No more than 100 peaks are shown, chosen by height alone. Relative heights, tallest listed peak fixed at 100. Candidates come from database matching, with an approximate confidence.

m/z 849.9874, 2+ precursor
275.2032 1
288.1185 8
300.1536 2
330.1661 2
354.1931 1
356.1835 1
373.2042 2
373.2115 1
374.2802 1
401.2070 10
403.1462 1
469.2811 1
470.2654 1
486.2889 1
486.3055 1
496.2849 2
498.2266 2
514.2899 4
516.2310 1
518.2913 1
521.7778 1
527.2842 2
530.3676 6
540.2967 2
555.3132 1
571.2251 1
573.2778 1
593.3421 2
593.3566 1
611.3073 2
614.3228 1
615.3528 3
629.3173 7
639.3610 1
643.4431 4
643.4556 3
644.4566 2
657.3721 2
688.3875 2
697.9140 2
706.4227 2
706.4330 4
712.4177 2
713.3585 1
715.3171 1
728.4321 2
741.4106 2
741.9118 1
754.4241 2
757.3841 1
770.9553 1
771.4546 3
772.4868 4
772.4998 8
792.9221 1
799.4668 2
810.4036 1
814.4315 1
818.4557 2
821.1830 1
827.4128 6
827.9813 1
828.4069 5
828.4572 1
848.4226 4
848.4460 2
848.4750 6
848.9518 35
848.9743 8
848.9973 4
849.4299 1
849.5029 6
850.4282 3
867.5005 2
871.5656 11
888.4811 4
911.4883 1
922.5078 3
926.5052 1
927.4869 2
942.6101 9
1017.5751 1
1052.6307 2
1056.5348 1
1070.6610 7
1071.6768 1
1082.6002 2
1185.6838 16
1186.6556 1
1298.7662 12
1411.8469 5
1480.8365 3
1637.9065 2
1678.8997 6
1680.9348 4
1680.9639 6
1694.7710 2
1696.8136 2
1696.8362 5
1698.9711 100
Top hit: TGEILDQAVELGVVKK
Match probability: 0.99
Formula: C75H131N19O25
Calculated monoisotopic mass: 1697.9564 Da
Error: +2.3 ppm
Matched intensity: 54%
Bonds covered: 13 of 15
Species: Chryseobacterium nematophagum
Precursor neutral mass: 1697.960 Da
Assigned peaks:
m/z 275.20: y2
m/z 288.12: b3
m/z 373.21: a4
m/z 374.28: y3
m/z 401.21: b4
m/z 470.27: int(ILDQ)
m/z 496.28: b5-H2O
m/z 514.29: b5
m/z 530.37: y5
m/z 593.34: y11++
m/z 611.31: b6-H2O
m/z 629.32: b6
m/z 643.46: y6
m/z 644.46: y6 13C
m/z 697.91: y13-NH3++
m/z 706.43: y13++
m/z 757.38: b7
m/z 770.96: y14++
m/z 772.49: y7
m/z 799.47: y15++
m/z 810.40: b8-H2O
m/z 871.57: y8
m/z 927.49: b9
m/z 942.61: y9
m/z 1052.63: y10-H2O
m/z 1056.53: b10
m/z 1070.66: y10
m/z 1185.68: y11
m/z 1298.77: y12
m/z 1411.85: y13
m/z 1698.97: parent

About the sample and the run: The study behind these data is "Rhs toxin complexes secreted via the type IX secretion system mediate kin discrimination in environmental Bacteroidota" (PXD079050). Sample source (organism): Chryseobacterium nematophagum. Recorded for this sample: material: culture supernatant (secreted proteins); time: overnight culture; extract: TCA precipitation. Peptides were produced with trypsin as the protease. Source instrument: timsTOF HT.